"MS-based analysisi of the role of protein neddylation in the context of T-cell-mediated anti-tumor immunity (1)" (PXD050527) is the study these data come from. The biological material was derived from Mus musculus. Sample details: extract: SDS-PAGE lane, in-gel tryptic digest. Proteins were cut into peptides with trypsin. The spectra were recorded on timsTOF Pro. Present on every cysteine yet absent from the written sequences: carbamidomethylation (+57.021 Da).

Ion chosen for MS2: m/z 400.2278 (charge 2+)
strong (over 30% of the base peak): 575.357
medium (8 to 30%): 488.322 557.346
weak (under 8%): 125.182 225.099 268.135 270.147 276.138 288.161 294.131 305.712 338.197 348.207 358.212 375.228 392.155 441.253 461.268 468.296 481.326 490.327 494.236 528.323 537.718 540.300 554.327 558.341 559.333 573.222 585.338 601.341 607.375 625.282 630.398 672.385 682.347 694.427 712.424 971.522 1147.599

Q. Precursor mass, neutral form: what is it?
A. First m/z − 1.00728, then × 2: 798.441 Da.

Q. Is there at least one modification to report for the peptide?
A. No, there is none to report.

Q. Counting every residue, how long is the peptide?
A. Number of residues: 7.

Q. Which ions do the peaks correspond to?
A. 375.228: y3 +SIR; 488.322: y4 +L; 575.357: y5 +S; 712.424: y6 +H; 225.099: b2 +SH; 358.212: y3-NH3; 557.346: y5-H2O; 494.236: b5-H2O

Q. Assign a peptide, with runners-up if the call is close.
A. SHSLSIR, probability 95%

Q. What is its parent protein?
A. WD repeat-containing protein 37 (Wdr37, Q8CBE3), residues 20 to 26.

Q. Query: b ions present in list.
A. b2.

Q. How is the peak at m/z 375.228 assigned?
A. The signal at m/z 375.228 is annotated y3: the last 3 residues (SIR), charge 1+.

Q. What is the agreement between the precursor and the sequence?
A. Referenced to the computed m/z of 400.2247, the error is +7.8 ppm.